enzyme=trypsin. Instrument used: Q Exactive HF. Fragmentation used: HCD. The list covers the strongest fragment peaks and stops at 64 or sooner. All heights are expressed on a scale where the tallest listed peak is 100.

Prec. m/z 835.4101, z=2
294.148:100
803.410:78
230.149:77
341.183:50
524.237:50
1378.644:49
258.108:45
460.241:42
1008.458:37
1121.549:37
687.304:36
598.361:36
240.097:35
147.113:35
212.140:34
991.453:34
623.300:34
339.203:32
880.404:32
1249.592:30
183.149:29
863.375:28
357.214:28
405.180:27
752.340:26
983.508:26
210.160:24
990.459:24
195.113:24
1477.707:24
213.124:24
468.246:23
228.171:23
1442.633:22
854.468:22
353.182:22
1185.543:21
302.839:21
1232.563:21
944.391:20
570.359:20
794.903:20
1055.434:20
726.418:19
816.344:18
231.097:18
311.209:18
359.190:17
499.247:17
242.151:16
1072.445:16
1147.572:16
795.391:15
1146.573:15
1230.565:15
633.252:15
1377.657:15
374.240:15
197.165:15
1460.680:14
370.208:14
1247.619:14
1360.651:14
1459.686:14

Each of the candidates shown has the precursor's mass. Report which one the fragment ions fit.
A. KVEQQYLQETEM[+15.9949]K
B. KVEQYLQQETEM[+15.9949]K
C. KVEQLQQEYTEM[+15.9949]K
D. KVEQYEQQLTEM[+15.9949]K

(C)
In terms of matched b and y ions, the counts are 9 for A, 9 for B, 17 for C and 9 for D.

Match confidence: confident, 99%
Explained peaks:
ion	m/z
y1+	147.113
b2-H2O+	210.160
b2+	228.171
y2-CH4SO+	230.149
y2+	294.148
b3-H2O+	339.203
b3+	357.214
y3-CH4SO+	359.190
int. QLQ	370.208
y3-H2O+	405.180
y4-CH4SO+	460.241
b4-NH3+	468.246
int. EQLQ	499.247
y4+	524.237
a5+	570.359
b5+	598.361
y5-CH4SO+	623.300
y5+	687.304
b6+	726.418
y6-CH4SO+	752.340
p-CH4SO++	803.410
y6+	816.344
b7+	854.468
y7-CH4SO+	880.404
y7+	944.391
b8+	983.508
y8-CH4SO+	1008.458
y8-NH3+	1055.434
y8+	1072.445
y9-CH4SO+	1121.549
b9+	1146.573
b9+ isotope	1147.572
y9+	1185.543
b10+	1247.619
y11-CH4SO+	1378.644
y11+	1442.633
y12-CH4SO+	1477.707